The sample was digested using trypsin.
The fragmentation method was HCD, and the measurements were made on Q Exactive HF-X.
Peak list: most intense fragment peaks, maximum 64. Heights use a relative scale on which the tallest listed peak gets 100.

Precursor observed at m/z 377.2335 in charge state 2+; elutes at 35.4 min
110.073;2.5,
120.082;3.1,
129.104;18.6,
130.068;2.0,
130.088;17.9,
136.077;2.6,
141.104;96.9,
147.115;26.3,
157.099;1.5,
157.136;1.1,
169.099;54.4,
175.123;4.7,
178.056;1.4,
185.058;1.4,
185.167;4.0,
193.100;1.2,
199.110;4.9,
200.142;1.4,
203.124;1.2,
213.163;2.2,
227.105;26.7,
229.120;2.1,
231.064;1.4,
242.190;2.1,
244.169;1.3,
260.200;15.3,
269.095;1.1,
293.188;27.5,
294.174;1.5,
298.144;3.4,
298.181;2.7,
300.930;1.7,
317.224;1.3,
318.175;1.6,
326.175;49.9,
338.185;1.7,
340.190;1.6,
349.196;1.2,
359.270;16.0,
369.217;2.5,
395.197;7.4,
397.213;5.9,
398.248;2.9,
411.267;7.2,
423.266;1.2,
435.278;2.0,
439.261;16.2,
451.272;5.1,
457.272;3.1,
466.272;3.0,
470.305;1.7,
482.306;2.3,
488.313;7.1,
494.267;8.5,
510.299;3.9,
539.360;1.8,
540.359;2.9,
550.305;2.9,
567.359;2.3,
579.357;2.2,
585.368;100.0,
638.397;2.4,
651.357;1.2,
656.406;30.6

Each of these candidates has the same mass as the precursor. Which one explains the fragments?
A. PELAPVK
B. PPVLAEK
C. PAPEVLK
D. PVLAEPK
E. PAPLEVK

(C)
Matching b and y ions: 4 for A, 2 for B, 10 for C, 4 for D and 6 for E.

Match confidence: secure
What each peak is:
mz,ion
129.104,y1-H2O
130.088,y1-NH3
141.104,a2
147.115,y1
169.099,b2
185.167,int VL-CO
199.110,int PE-CO
213.163,int VL
227.105,int PE
229.120,int EV
242.190,y2-H2O
260.200,y2
293.188,y5++
298.144,int APE
326.175,int PEV
359.270,y3
395.197,b4
397.213,int APEV
439.261,int PEVL
466.272,a5
470.305,y4-H2O
488.313,y4
494.267,b5
567.359,y5-H2O
585.368,y5
638.397,y6-H2O
656.406,y6